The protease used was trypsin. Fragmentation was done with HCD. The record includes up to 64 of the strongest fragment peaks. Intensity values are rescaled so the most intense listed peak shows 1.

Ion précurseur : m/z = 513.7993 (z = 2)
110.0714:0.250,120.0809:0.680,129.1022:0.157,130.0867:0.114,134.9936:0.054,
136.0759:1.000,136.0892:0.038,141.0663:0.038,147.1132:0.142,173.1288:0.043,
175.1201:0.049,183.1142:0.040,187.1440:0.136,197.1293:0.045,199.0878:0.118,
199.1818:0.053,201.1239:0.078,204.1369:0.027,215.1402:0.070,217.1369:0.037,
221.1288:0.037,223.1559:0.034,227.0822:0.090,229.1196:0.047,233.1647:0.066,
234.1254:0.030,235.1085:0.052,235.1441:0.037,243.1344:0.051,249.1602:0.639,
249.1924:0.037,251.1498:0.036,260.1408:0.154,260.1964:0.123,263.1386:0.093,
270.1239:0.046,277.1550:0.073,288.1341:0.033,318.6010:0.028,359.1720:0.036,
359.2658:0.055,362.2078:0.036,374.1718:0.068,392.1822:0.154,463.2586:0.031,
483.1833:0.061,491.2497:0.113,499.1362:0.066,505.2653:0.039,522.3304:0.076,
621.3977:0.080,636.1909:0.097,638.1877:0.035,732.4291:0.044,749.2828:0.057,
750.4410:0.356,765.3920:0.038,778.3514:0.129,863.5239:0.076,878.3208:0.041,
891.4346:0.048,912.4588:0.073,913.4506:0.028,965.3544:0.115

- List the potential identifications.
  YIEVYVIK
Certainty: 99%
Runners-up: nothing close

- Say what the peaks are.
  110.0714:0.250 n/a,120.0809:0.680 n/a,129.1022:0.157 y(1)-H2O,130.0867:0.114 y(1)-NH3,134.9936:0.054 n/a,
136.0759:1.000 imm(Y),136.0892:0.038 n/a,141.0663:0.038 n/a,147.1132:0.142 y(1),173.1288:0.043 n/a,
175.1201:0.049 n/a,183.1142:0.040 n/a,187.1440:0.136 n/a,197.1293:0.045 n/a,199.0878:0.118 n/a,
199.1818:0.053 n/a,201.1239:0.078 int(EV-CO),204.1369:0.027 n/a,215.1402:0.070 int(IE-CO),217.1369:0.037 n/a,
221.1288:0.037 n/a,223.1559:0.034 n/a,227.0822:0.090 n/a,229.1196:0.047 int(EV),233.1647:0.066 n/a,
234.1254:0.030 n/a,235.1085:0.052 n/a,235.1441:0.037 int(VY-CO),243.1344:0.051 int(IE),249.1602:0.639 a(2),
249.1924:0.037 n/a,251.1498:0.036 n/a,260.1408:0.154 n/a,260.1964:0.123 y(2),263.1386:0.093 int(VY),
270.1239:0.046 n/a,277.1550:0.073 b(2),288.1341:0.033 n/a,318.6010:0.028 n/a,359.1720:0.036 n/a,
359.2658:0.055 y(3),362.2078:0.036 int(VYV),374.1718:0.068 int(EVY-H2O),392.1822:0.154 int(EVY),463.2586:0.031 n/a,
483.1833:0.061 n/a,491.2497:0.113 int(EVYV),499.1362:0.066 n/a,505.2653:0.039 b(4),522.3304:0.076 y(4),
621.3977:0.080 y(5),636.1909:0.097 n/a,638.1877:0.035 n/a,732.4291:0.044 y(6)-H2O,749.2828:0.057 n/a,
750.4410:0.356 y(6),765.3920:0.038 n/a,778.3514:0.129 n/a,863.5239:0.076 y(7),878.3208:0.041 n/a,
891.4346:0.048 n/a,912.4588:0.073 n/a,913.4506:0.028 n/a,965.3544:0.115 n/a

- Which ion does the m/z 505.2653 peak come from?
  m/z 505.2653 represents b(4), namely the first 4 residues (YIEV), charge 1+.

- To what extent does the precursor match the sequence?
  We calculate m/z 513.7971, so the error is +4.2 ppm.

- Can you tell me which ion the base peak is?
  Identity of m/z 136.0759: imm(Y) - the immonium ion of tyrosine.